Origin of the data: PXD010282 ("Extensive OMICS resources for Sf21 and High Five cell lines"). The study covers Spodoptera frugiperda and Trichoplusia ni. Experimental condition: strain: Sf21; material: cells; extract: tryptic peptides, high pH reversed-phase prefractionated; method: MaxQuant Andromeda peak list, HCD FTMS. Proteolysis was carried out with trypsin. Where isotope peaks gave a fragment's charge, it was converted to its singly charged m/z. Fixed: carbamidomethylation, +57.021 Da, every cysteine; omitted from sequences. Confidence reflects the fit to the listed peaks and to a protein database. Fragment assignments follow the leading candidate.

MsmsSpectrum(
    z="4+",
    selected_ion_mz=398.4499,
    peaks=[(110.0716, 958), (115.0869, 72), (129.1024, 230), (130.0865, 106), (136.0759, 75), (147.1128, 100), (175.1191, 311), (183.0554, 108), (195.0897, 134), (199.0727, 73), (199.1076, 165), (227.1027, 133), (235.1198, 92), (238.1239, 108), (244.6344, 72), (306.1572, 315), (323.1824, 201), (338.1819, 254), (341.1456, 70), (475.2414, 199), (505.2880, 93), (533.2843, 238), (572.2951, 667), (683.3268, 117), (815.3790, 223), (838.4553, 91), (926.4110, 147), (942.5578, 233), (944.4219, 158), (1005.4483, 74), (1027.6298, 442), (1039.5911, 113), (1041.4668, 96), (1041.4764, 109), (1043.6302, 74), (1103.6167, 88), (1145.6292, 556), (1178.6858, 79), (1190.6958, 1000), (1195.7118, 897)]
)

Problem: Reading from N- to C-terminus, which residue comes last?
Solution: Arginine [R].

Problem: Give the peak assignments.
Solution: y1 = 175.1191; y2 = 338.1819; y3 = 475.2414; y3++ = 238.1239; y4 = 572.2951; y6 = 815.3790; y7 = 944.4219; y8 = 1041.4764; b3 = 323.1824; y5-H2O = 683.3268; y7-H2O = 926.4110; b3-NH3 = 306.1572; b5-NH3 = 533.2843; int. GH = 195.0897; int. PE-CO = 199.1076; int. PE = 227.1027; int. PH = 235.1198; int. NPE = 341.1456; immonium H = 110.0716; immonium Y = 136.0759

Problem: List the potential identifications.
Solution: KGHINPENEPHYR
P(correct): 99%

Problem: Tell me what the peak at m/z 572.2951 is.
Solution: Ion: y4. m/z: 572.2951. Corresponds to the last 4 residues (PHYR), charge 1+.

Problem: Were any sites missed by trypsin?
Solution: Cleavage did not occur after K1; the total is 1.

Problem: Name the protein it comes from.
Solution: SFRICE_002669 (LOC126911970, A0A2H1VI35, Spodoptera frugiperda), residues 282 to 294.